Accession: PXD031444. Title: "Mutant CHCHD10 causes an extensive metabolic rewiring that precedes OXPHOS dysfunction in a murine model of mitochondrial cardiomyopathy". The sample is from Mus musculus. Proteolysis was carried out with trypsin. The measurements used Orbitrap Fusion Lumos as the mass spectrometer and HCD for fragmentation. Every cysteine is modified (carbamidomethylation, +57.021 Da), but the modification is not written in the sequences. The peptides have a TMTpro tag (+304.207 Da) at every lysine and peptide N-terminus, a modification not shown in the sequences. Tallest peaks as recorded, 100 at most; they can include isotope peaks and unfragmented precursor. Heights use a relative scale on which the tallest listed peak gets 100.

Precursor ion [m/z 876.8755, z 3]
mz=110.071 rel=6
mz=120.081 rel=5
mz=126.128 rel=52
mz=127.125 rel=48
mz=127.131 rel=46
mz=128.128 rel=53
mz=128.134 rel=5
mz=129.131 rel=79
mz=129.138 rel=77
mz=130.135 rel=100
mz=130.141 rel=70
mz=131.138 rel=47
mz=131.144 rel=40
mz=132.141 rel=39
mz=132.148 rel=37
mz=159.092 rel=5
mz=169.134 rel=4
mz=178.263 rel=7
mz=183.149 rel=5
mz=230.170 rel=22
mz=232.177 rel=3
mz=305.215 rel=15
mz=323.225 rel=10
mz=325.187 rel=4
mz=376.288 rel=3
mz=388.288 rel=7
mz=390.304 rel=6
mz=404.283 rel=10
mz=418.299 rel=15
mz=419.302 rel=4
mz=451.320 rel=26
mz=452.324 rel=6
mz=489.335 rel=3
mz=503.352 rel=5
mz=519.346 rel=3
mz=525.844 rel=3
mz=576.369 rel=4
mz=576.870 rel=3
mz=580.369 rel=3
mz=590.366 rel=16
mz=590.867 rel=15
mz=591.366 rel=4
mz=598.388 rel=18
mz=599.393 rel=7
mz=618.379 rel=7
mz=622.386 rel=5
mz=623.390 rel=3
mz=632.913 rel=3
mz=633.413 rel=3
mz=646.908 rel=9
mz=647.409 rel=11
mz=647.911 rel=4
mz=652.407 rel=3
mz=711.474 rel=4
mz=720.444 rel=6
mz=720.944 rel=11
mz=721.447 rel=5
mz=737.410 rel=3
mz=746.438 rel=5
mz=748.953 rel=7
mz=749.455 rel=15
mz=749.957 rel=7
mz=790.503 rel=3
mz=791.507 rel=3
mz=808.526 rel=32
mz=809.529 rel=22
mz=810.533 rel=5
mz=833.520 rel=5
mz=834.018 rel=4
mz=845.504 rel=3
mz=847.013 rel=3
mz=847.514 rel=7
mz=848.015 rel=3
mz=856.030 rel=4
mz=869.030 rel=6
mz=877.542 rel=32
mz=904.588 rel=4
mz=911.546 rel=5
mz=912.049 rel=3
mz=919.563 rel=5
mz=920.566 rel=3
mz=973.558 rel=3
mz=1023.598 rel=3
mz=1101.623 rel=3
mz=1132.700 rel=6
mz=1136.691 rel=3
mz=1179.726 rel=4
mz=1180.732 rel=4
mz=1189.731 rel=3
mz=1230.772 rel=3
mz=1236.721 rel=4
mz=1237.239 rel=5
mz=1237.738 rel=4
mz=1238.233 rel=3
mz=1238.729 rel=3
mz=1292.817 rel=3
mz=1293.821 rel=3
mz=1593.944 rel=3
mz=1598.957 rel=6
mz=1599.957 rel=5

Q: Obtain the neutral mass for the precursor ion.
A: It comes to 2627.605 Da, via (m/z − 1.00728) × 3.

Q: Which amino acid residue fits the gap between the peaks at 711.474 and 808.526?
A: Spacing 97.052 -> proline (P), residue mass 97.053.

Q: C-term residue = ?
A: Lysine (K).

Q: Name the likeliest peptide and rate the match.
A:
1. IAKEEIFGPVQPLFK	confident, 98%

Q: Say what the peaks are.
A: y1 +K at 451.320, y2 +F at 598.388, y3 +L at 711.474, y4 +P at 808.526, y7 +PVQ at 1132.700, y8 +G at 1189.731, b1 +I at 418.299, b2 +A at 489.335, b4(2+) +KE at 525.844, b5 +E at 1179.726, b5(2+) at 590.366, b6 +I at 1292.817, b6(2+) at 646.908, b7(2+) +F at 720.444, b8(2+) +G at 748.953, b9 +P at 1593.944, b10(2+) +V at 847.013, y5-17 at 919.563, a1 at 390.304, int. PVQ at 325.187, Imm-F at 120.081, tag ion at 305.215, reporter at 126.128, reporter at 127.125, reporter at 127.131, reporter at 128.128, reporter at 128.134, reporter at 129.131, reporter at 129.138, reporter at 130.135, reporter at 130.141, reporter at 131.138, reporter at 131.144, reporter at 132.141, reporter at 132.148, b1 13C at 419.302, y1 13C at 452.324, b5(2+) 13C at 590.867, b5(2+) 13C2 at 591.366, y2 13C at 599.393, b6(2+) 13C at 647.409, b6(2+) 13C2 at 647.911, y4 13C at 809.529, y4 13C2 at 810.533, y5-17 13C at 920.566, b5 13C at 1180.732, b6 13C at 1293.821

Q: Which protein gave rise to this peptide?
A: Aldehyde dehydrogenase X, mitochondrial (Aldh1b1, Q9CZS1), residues 414 to 428.

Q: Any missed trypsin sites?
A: 1, after K3.